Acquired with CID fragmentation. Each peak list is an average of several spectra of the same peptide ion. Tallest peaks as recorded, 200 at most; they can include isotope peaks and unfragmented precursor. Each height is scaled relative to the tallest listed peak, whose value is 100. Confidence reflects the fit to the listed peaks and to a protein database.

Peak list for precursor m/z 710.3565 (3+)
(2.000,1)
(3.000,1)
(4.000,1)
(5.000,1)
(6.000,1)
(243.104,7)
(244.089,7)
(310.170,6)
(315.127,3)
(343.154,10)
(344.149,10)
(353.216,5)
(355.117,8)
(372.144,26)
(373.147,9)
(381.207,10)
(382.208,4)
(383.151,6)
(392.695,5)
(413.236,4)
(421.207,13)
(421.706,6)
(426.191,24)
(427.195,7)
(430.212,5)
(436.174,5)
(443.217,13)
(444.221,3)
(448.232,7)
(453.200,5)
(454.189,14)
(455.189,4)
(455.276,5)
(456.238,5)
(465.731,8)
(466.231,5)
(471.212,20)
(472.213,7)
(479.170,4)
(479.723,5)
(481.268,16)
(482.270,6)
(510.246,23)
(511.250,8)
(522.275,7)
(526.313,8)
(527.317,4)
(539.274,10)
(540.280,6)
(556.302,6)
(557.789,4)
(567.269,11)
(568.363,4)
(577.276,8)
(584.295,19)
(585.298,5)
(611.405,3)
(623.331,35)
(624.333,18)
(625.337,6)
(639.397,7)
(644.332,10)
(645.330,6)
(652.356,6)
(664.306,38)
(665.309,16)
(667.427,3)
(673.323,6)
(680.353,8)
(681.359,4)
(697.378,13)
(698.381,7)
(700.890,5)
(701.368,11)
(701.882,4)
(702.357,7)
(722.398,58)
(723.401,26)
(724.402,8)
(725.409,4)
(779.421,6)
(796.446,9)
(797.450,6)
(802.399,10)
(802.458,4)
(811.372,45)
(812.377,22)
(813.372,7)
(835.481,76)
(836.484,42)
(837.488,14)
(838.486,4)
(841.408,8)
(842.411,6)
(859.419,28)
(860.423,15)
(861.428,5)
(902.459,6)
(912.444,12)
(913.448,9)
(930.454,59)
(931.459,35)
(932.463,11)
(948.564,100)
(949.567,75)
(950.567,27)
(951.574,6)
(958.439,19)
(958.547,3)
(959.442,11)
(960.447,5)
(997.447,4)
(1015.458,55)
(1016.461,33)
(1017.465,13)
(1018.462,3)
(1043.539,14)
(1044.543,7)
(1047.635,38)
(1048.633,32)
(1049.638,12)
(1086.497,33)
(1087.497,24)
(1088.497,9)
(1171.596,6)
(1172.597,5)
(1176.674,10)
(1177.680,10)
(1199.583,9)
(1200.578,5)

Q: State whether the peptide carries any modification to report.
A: None.

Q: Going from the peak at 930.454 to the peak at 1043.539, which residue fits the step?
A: A difference of 113.085 is observed; it matches leucine or isoleucine (L/I), residue mass 113.084.

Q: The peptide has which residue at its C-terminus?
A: K (lysine).

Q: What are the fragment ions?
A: 448.232 y4, 577.276 y5, 664.306 y6, 811.372 y7, 958.439 y8, 479.723 y8²⁺, 1015.458 y9, 1086.497 y10, 1199.583 y11, 353.216 b4, 481.268 b5, 644.332 b6, 802.399 b8, 859.419 b9, 930.454 b10, 1043.539 b11, 1171.596 b13, 471.212 y8-NH3²⁺, 997.447 y9-H2O, 841.408 b9-H2O, 912.444 b10-H2O, 902.459 a10, 479.170 int. FSED, 482.270 b5 M+1, 645.330 b6 M+1, 665.309 y6 M+1, 812.377 y7 M+1, 813.372 y7 M+2, 842.411 b9-H2O M+1, 860.423 b9 M+1, 861.428 b9 M+2, 913.448 b10-H2O M+1, 931.459 b10 M+1, 932.463 b10 M+2, 959.442 y8 M+1, 960.447 y8 M+2, 1016.461 y9 M+1, 1017.465 y9 M+2, 1018.462 y9 M+3, 1044.543 b11 M+1, 1087.497 y10 M+1, 1088.497 y10 M+2, 1172.597 b13 M+1, 1200.578 y11 M+1

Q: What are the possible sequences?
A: PAAIQYGTGAIAGFFSEDSVK, almost certain, 99%